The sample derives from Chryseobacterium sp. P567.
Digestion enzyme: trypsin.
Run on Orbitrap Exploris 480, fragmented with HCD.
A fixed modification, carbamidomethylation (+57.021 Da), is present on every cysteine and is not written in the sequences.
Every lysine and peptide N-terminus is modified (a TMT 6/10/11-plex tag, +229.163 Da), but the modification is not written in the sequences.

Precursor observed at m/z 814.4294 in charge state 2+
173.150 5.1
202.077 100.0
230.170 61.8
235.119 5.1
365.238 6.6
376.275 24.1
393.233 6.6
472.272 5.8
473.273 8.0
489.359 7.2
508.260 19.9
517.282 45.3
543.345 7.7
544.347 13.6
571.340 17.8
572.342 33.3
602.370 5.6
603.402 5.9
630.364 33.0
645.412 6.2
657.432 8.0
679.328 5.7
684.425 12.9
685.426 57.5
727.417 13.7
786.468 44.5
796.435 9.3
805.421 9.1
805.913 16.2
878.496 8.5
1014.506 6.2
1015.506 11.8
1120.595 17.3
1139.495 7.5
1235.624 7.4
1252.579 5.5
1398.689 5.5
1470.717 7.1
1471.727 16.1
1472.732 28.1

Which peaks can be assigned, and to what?
mz,ion
376.275,y1
489.359,y2
603.402,y3
878.496,y6
1120.595,y9
1235.624,y10
393.233,b1
508.260,b2
679.328,b4
1139.495,b9
1252.579,b10
365.238,a1
805.421,parent-H2O²⁺
805.913,parent-NH3²⁺
230.170,intact tag

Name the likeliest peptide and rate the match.
YDNGAGSMNLK, high, 99%